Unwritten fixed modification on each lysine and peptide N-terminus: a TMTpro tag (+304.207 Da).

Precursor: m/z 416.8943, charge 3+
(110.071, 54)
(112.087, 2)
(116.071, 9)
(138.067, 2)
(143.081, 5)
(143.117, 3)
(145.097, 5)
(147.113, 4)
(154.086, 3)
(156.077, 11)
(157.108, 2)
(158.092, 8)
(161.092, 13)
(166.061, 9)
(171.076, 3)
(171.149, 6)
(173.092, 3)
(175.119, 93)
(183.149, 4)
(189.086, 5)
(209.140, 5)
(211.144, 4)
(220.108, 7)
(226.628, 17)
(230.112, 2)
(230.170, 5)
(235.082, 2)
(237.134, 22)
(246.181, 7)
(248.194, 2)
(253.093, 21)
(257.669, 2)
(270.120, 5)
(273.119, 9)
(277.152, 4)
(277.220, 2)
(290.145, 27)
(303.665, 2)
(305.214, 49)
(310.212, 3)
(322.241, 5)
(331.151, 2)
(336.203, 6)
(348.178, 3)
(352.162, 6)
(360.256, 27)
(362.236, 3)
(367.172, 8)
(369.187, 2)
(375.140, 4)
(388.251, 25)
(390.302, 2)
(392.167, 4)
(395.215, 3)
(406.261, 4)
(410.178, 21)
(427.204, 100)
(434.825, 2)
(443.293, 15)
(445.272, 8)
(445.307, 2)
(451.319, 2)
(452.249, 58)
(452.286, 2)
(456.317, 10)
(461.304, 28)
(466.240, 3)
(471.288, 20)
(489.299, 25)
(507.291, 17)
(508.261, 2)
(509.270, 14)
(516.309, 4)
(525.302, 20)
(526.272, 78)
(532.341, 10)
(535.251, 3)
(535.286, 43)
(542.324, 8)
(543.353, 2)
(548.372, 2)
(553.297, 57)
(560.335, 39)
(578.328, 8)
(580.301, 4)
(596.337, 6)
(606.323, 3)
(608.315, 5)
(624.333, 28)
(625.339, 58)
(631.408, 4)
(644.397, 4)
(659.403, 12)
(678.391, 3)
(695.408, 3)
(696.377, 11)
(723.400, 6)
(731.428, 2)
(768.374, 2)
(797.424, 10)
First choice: M[Oxidation]TAVVHDR [0.99]
Calculated mass: 1247.6617 Da | Mass error: -0.5 ppm | Matched intensity: 69% | Bonds covered: 7 of 7 | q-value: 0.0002 | Observed mass: 1247.661 Da | Residues the ladder does not order: none
Interpreted peaks: immonium H = 110.071; immonium R-NH3 = 112.087; int(TA-CO) = 145.097; y1-H2O = 157.108; y1-NH3 = 158.092; int(TA) = 173.092; y1 = 175.119; int(VH-CO) = 209.140; int(VH) = 237.134; int(HD) = 253.093; y2-NH3 = 273.119; y2 = 290.145; tag ion = 305.214; int(VVH) = 336.203; int(VHD) = 352.162; y3-NH3 = 410.178; y3 = 427.204; b1 = 452.249; b2-CH4SO = 489.299; y4-H2O = 508.261; a2 = 525.302; y4 = 526.272; b2-H2O = 535.286; b2 = 553.297; b3-CH4SO = 560.335; a3 = 596.337; b3-H2O = 606.323; y5-NH3 = 608.315; b3 = 624.333; y5 = 625.339; b4-CH4SO = 659.403; a4 = 695.408; y6 = 696.377; b4 = 723.400; y7 = 797.424

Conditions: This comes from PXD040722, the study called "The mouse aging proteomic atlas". Sample organism: Mus musculus. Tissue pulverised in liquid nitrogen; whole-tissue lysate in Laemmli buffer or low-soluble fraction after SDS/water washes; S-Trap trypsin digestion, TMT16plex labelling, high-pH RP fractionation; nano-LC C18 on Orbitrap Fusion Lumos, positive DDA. Recorded for this sample: strain: C57BL/6J; genotype: wild type; mixed in run: ages 6, 15, 24 and 30 months. Enzyme: trypsin. Instrument = Orbitrap Fusion Lumos.